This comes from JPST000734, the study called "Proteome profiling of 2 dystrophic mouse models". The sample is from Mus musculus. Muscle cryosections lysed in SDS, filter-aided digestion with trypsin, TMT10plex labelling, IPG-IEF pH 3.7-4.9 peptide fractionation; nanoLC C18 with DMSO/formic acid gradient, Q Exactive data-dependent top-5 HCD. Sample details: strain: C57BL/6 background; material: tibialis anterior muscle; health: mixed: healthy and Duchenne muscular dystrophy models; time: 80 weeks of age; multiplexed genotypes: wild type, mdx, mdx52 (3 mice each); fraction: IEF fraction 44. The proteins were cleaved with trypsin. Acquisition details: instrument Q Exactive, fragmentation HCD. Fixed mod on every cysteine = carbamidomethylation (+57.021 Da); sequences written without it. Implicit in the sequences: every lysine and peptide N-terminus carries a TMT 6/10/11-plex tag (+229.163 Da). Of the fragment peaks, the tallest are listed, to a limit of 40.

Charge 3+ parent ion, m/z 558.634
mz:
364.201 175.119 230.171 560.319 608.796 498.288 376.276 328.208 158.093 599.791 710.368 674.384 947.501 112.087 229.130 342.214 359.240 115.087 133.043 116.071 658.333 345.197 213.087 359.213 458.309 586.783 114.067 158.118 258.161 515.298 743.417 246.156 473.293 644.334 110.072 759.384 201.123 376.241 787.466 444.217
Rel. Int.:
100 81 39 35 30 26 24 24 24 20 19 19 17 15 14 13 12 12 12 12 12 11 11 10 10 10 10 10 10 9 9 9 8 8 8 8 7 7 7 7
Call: ERPDCLDTVLAR
Certainty: almost certain
Theoretical neutral mass: 1672.8769 Da; Matched intensity: 72%; Backbone bonds with an ion: 9 of 11; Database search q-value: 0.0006; Protein: Vacuolar protein sorting-associated protein 18 homolog (Vps18, Q8R307)
Marked peaks:
mz,ion
364.201,b4++
175.119,y1+
230.171,intact tag
608.796,b8++
498.288,b2-NH3+
158.093,y1-NH3+
599.791,b8-H2O++
710.368,b4-NH3+
674.384,y6+
947.501,y8+
112.087,R-NH3 immonium
229.130,y2-NH3+
342.214,y3-NH3+
359.240,y3+
133.043,C(cam) immonium
658.333,b9++
213.087,internal-PD
359.213,b1+
458.309,y4+
258.161,b2++
246.156,y2+
201.123,internal-TV
787.466,y7+
444.217,b5++